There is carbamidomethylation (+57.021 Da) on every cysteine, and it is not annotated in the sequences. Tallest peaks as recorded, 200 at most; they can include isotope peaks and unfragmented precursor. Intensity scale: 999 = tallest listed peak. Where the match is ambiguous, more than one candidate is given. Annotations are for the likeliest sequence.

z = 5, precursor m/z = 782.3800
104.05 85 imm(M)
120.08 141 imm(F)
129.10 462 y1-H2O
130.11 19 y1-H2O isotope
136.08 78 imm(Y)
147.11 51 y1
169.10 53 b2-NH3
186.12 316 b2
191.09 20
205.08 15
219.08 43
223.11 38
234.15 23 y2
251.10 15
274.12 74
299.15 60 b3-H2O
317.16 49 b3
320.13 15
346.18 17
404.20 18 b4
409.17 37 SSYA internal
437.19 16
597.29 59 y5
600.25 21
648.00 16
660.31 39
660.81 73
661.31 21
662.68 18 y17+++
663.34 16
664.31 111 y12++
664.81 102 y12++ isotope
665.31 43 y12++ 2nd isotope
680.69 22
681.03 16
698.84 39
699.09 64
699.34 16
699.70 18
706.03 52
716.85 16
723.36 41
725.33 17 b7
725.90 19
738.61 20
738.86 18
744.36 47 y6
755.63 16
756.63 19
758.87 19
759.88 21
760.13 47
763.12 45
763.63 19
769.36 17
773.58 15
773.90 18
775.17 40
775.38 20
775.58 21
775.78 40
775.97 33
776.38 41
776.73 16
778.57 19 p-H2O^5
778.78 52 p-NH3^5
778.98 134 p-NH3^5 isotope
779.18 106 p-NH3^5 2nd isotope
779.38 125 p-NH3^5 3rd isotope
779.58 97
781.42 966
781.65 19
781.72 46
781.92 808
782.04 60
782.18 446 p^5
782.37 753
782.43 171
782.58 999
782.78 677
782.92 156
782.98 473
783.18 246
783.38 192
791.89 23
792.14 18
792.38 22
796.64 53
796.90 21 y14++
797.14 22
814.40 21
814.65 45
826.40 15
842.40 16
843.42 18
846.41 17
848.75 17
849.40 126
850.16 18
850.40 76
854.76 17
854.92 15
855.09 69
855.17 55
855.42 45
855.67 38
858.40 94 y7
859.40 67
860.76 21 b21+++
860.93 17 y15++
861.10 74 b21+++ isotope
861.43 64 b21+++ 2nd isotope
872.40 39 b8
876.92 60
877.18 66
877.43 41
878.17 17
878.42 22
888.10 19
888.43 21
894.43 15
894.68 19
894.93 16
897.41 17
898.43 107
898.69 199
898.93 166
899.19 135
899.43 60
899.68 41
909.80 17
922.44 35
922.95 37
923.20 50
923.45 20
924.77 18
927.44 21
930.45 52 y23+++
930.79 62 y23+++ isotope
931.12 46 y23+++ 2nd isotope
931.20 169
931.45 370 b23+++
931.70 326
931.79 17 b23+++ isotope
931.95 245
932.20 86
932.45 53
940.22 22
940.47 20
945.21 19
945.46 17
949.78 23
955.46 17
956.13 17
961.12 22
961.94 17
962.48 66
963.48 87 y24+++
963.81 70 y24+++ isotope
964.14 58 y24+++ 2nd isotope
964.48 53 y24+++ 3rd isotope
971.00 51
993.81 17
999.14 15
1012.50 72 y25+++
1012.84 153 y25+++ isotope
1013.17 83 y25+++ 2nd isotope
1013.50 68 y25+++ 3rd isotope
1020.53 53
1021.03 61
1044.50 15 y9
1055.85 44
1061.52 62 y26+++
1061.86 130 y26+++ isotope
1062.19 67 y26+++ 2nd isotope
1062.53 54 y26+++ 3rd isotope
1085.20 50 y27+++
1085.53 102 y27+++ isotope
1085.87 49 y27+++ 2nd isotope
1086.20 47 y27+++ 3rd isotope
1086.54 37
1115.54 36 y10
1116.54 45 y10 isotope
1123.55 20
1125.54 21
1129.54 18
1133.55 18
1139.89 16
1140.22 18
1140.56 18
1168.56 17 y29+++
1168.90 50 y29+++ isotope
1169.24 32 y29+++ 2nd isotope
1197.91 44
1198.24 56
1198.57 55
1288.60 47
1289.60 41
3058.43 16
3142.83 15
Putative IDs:
- GKMSSYAFFVQTCREEHKKKHPDASVNFSEFSK selected as M+1: 0.85
- anything else: 0.15
Formula: C173H260N48O52S2 | Theoretical neutral mass: 3905.8618 Da | Matched intensity: 32% | Protein: High mobility group protein B1 (HMGB1, P09429) | Taxon: Homo sapiens | Precursor neutral mass: 3906.864 Da (M+1 peak) | Order not shown by the fragments: G1-K2, S5-Y6, Q11-E16, H17-K18, K20-H21, P22-D23, S25-V26, S29-F31

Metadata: The sample analysed here came from Homo sapiens. Conditions of this sample: strain: K562; material: cytoplasmic fraction; extract: total protein; method: nanoLC-MS/MS Q Exactive Plus, data-dependent; fraction: unfractionated. The enzyme used for digestion was trypsin. Peptides were fragmented with HCD.